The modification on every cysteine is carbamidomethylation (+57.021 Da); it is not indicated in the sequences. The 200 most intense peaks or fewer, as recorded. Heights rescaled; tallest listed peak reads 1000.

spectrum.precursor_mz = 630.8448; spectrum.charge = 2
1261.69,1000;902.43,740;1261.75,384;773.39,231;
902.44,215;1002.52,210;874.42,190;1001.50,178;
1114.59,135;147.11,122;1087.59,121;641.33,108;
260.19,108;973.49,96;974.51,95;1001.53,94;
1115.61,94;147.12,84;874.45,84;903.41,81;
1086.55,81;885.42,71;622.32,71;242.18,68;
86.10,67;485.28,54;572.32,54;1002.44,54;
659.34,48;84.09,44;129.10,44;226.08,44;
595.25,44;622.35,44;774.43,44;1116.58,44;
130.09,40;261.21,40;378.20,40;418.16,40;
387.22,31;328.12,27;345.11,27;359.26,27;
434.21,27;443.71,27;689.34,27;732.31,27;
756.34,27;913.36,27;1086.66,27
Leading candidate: RLSQSSNEVIK - 0.99
Modified residues: none | Molecular formula: C52H93N17O19 | Precursor error: -6.6 ppm | Explained intensity: 25% | Cleavages seen: 7 of 10 | Protein match: 50S ribosomal protein L22 (HK440_03265, A0AAE7DU84) | Protein positions: 113-123 | Taxon: Helicobacter pylori | Observed mass: 1259.675 Da
Fragment annotation:
260.19 y2
359.26 y3
485.28 b4
572.32 b5
659.34 b6
773.39 b7
902.44 b8
1001.50 b9
1114.59 b10
130.09 y1-NH3
973.49 y9-H2O
641.33 b6-H2O
418.16 int. SSNE
86.10 immonium L/I

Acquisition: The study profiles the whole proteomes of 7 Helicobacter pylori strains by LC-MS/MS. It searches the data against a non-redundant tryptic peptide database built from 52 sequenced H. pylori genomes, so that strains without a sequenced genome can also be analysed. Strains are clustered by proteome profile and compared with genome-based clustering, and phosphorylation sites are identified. Experimental condition: organism: Helicobacter pylori. Enzyme: trypsin.